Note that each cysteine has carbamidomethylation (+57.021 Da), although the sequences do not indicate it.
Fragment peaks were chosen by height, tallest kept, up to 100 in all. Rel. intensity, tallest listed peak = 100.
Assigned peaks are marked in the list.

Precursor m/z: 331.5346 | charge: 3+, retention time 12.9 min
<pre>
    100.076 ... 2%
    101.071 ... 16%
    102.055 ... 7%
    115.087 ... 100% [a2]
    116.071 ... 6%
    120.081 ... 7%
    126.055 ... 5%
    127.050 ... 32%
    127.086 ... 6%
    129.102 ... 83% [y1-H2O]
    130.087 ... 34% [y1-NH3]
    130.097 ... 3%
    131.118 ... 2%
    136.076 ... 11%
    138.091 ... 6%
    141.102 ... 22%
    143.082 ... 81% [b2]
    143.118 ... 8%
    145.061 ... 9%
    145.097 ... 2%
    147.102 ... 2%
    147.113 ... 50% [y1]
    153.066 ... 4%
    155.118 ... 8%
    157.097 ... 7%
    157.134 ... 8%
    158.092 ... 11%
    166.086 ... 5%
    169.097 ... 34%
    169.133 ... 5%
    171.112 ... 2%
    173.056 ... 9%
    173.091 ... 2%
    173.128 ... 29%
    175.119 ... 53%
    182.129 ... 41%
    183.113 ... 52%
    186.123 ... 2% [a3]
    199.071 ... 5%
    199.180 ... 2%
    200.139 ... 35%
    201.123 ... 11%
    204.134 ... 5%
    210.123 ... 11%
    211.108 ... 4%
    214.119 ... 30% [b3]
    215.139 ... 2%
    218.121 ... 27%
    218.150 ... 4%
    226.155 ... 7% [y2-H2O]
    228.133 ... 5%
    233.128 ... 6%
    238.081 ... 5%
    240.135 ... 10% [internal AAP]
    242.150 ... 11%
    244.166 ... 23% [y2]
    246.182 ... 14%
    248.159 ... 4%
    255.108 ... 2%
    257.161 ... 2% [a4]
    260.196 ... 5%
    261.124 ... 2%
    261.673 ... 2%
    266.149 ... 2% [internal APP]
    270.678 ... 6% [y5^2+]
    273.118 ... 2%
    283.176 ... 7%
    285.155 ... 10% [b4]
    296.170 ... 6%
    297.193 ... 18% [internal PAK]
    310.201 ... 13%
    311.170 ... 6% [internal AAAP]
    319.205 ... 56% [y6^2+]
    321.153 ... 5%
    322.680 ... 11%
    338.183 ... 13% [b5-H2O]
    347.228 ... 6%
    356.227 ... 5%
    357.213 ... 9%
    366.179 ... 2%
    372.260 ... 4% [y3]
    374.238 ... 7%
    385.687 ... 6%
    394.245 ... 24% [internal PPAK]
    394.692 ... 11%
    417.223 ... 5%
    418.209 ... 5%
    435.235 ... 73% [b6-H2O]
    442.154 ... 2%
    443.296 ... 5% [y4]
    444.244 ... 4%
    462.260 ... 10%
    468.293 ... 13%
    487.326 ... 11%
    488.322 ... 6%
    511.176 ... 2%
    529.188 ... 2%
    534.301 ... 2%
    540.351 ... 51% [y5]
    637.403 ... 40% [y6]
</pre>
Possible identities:
* AAAAAPPAKPK, 0.99
PTMs: none
Chemical formula: C45H77N13O12
Intensity explained: 50%
Bonds covered: 9 of 10
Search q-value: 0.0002
Observed mass: 991.582 Da
Order not shown by the fragments: none

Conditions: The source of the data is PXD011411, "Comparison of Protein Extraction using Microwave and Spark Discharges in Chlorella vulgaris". This sample is of Chlorella vulgaris origin. Sample conditions: material: whole cells; treatment: spark discharge; extract: pellet; time: directly processed. Peptides were produced with trypsin as the protease. Setup: Q Exactive, HCD.